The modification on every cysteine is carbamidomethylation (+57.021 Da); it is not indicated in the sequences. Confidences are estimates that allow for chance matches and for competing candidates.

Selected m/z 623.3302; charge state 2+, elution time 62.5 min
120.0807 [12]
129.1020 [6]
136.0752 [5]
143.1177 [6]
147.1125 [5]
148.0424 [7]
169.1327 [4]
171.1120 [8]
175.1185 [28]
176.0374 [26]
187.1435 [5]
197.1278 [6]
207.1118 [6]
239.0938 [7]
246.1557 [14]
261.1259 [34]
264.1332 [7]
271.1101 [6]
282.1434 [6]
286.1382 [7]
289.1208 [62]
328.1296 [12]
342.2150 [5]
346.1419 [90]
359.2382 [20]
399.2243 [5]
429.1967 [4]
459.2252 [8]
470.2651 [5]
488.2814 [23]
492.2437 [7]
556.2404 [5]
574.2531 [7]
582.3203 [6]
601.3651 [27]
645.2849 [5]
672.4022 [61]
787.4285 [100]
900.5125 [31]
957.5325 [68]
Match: [Formyl]-M[Oxidation]LGLDALELAR
Estimated probability: 0.90
Elemental formula: C53H92N14O18S | Calculated mass: 1244.6435 Da | Share of listed intensity explained: 89% | Cleavages seen: 10 of 10 | Measured neutral mass: 1244.646 Da | Order taken from the database: none
Explained peaks: 175.1185 y1, 246.1557 y2, 359.2382 y3, 488.2814 y4, 601.3651 y5, 672.4022 y6, 787.4285 y7, 900.5125 y8, 957.5325 y9, 176.0374 b1, 289.1208 b2, 346.1419 b3, 459.2252 b4, 574.2531 b5, 645.2849 b6, 342.2150 y3-17, 271.1101 b2-18, 282.1434 b3-64, 328.1296 b3-18, 556.2404 b5-18, 148.0424 a1, 261.1259 a2, 143.1177 int LG-28, 171.1120 int LG, 286.1382 int GLD, 399.2243 int LGLD, 429.1967 int DALE

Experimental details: The peptides come from proteins digested with trypsin. Acquisition: HCD on Q Exactive.